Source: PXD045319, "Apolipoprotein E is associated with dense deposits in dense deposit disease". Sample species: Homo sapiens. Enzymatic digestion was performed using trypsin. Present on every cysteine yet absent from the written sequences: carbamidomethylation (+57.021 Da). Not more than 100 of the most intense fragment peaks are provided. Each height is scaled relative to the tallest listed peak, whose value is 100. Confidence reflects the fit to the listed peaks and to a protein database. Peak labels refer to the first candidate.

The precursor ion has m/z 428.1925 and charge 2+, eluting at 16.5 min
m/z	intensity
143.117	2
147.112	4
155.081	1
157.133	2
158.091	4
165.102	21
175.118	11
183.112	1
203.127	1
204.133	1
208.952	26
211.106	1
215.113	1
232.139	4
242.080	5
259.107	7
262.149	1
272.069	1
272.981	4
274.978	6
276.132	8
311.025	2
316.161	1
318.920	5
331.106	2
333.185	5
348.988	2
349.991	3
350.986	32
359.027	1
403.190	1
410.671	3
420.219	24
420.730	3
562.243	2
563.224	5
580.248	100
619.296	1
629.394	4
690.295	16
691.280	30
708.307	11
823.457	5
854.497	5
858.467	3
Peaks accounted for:
m/z 175.118: y(1)
m/z 232.139: y(2)
m/z 333.185: y(3)
m/z 420.219: y(4)
m/z 580.248: y(5)
m/z 708.307: y(6)
m/z 276.132: b(2)
m/z 158.091: y(1)-NH3
m/z 215.113: y(2)-NH3
m/z 316.161: y(3)-NH3
m/z 403.190: y(4)-NH3
m/z 562.243: y(5)-H2O
m/z 563.224: y(5)-NH3
m/z 690.295: y(6)-H2O
m/z 691.280: y(6)-NH3
m/z 259.107: b(2)-NH3
What it could be: {"FQCSTGR": "99%"}
Modifications: only the fixed ones
Formula: C34H54N12O12S
Error: -0.0 ppm
Share of listed intensity explained: 61%
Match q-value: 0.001
Protein: Complement component C9 (C9, P02748)
Position in protein: 105-111
Organism: Homo sapiens
Order taken from the database: none